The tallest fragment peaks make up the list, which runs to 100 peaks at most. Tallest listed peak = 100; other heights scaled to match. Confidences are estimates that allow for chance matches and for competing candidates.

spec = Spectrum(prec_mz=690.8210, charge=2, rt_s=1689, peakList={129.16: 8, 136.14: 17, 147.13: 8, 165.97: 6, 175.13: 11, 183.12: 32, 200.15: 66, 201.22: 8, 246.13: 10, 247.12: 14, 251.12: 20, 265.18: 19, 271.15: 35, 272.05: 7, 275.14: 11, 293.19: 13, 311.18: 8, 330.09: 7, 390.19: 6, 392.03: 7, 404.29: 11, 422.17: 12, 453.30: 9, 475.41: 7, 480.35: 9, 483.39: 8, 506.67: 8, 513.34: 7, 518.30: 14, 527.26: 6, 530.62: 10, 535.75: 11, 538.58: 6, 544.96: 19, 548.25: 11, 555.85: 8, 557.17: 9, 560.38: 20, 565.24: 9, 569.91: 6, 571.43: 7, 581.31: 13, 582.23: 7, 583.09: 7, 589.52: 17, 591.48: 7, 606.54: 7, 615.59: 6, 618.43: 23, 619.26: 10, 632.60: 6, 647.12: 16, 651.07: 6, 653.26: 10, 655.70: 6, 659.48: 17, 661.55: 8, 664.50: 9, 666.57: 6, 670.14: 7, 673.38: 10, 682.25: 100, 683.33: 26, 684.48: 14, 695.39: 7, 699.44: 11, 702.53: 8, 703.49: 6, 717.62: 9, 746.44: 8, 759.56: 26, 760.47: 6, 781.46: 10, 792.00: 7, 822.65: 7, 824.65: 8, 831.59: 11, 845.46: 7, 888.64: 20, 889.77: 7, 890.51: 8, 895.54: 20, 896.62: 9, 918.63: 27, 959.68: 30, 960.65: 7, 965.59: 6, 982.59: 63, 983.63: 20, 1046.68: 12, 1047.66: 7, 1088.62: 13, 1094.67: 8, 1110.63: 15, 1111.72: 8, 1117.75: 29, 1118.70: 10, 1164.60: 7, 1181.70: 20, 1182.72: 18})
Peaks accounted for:
y1 +R: 175.13
y3 +M(ox)M: 453.30
y4 +Q: 581.31
y6 +VT: 781.46
y7 +N: 895.54
y8 +S: 982.59
y9 +Q: 1110.63
y9++: 555.85
y10 +A: 1181.70
y10++: 591.48
b2 +AQ: 200.15
b3 +A: 271.15
b7: 699.44
y8-NH3: 965.59
y10-NH3: 1164.60
b2-NH3: 183.12
precursor-H2O++: 682.25
y7 13C: 896.62
y8 13C: 983.63
y9 13C: 1111.72
y10 13C: 1182.72
Top hit: AQAQSNVTQM(ox)MR
Assignment confidence: possible, 50%
Close rivals: AQAQSNVTQMM(ox)R - possible, 50%
Same sequence; the site is what is uncertain.
Neutral mass: 1379.627 Da

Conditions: Digestion protease: trypsin. Spectra were recorded on Orbitrap Fusion using HCD fragmentation. Fragments were measured at unit resolution, so match them within 0.5 m/z.